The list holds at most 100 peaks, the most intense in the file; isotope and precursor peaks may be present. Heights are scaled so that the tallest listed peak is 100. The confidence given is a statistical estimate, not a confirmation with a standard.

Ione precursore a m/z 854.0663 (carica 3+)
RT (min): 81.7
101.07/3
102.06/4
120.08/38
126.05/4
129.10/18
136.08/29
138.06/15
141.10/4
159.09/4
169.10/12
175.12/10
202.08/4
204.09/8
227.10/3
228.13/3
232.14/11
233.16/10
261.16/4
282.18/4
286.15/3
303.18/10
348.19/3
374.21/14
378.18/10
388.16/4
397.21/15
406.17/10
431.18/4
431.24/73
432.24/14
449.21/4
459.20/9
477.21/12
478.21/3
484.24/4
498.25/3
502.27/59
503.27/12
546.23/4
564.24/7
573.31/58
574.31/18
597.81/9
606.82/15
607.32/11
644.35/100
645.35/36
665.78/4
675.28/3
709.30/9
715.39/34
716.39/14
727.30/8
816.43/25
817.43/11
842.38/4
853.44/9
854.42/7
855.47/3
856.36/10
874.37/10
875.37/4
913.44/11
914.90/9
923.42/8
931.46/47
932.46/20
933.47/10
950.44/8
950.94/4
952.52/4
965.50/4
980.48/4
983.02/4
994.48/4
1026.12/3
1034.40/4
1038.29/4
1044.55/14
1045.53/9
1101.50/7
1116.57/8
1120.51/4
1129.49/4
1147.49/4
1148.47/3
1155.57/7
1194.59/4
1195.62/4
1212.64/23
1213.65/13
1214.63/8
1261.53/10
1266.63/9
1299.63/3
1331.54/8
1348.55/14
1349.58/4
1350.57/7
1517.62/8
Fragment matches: 175.12 y1, 232.14 y2, 303.18 y3, 374.21 y4, 431.24 y5, 502.27 y6, 573.31 y7, 644.35 y8, 715.39 y9, 816.43 y10, 931.46 y11, 1044.55 y12, 1212.64 y14, 606.82 y14²⁺, 202.08 b3, 406.17 b5, 477.21 b6, 564.24 b7, 727.30 b8, 874.37 b9, 1034.40 b10, 1147.49 b11, 1261.53 b12, 286.15 y3-NH3, 913.44 y11-H2O, 597.81 y14-H2O²⁺, 388.16 b5-H2O, 459.20 b6-H2O, 546.23 b7-H2O, 709.30 b8-H2O, 856.36 b9-H2O, 1129.49 b11-H2O, 1331.54 b13-NH3, 378.18 a5, 449.21 a6, 141.10 int PA-CO, 169.10 int PA, 228.13 int LN, 282.18 int PAL, 397.21 int PALD, 120.08 imm. F, 136.08 imm. Y, 432.24 y5+i, 478.21 b6+i, 503.27 y6+i, 574.31 y7+i, 607.32 y14²⁺+i, 645.35 y8+i, 716.39 y9+i, 817.43 y10+i, 875.37 b9+i, 932.46 y11+i, 933.47 y11+2i, 1213.65 y14+i
Best hit: GGSGFASYFC(cam)LNSPALDTAAAAGAAGR (near certain)
Formula: C110H166N32O37S | Explained intensity: 77% | Source protein: Terminal nucleotidyltransferase 4A (TENT4A, Q5XG87) | Protein positions: 33-59 | Measured neutral mass: 2559.177 Da | Residues the ladder does not order: G1-S3, G4-F5, P14-A15

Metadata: The sample comes from Homo sapiens. Sample details: extract: K-GG peptide immunoprecipitation; dose: 5 mg protein input. Digestion: trypsin. Fragmentation was carried out by HCD.